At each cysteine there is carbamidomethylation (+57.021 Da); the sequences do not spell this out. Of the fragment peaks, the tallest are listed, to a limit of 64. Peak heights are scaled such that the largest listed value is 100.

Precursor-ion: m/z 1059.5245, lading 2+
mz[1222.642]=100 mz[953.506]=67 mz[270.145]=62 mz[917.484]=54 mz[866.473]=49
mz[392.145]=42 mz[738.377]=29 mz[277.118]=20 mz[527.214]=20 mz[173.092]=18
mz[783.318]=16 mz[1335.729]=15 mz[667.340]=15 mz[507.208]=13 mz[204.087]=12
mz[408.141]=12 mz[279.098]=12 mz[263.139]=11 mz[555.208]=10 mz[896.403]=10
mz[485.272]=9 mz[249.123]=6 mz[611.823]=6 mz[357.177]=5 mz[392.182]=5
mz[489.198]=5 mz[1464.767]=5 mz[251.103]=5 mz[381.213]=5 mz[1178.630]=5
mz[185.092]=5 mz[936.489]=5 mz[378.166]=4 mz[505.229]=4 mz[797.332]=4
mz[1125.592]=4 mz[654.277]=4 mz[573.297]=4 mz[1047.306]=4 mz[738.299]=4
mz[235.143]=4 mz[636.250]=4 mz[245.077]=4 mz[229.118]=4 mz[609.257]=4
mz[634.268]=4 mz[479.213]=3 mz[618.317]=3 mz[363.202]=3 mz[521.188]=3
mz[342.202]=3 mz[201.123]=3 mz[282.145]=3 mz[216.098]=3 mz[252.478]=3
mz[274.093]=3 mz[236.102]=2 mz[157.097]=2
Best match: FEDYVELPPSVSQAAKSPPG
Assignment confidence: confident, 99%
PTMs: none
Calculated mass: 2117.0317 Da
Explained intensity: 64%
From protein: Cytokine receptor common subunit beta (Csf2rb, P26955)
Organism: Mus musculus
Observed mass: 2117.034 Da
Residues whose order the peaks leave open: F1-E2, P9-A15, P19-G20
Peak annotations: internal PS-CO (157.097), y2 (173.092), internal PS (185.092), internal VE-CO (201.123), internal SQ (216.098), internal VE (229.118), internal YV-CO (235.143), internal ED (245.077), a2 (249.123), internal DY-CO (251.103), internal YV (263.139), y3 (270.145), b2 (277.118), internal DY (279.098), internal PPS (282.145), internal VEL (342.202), y4 (357.177), internal DYV (378.166), internal PPSV (381.213), b3 (392.145), internal YVE (392.182), internal EDY (408.141), y5 (485.272), internal EDYV (507.208), a4 (527.214), b4 (555.208), y13²⁺ (611.823), b5 (654.277), y8-NH3 (738.377), b6 (783.318), b7 (896.403), y12 (1125.592), y13 (1222.642), y14 (1335.729), y15 (1464.767)

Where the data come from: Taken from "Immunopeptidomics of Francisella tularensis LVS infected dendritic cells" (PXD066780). The samples were not digested with a protease. Analysis was carried out on Q Exactive.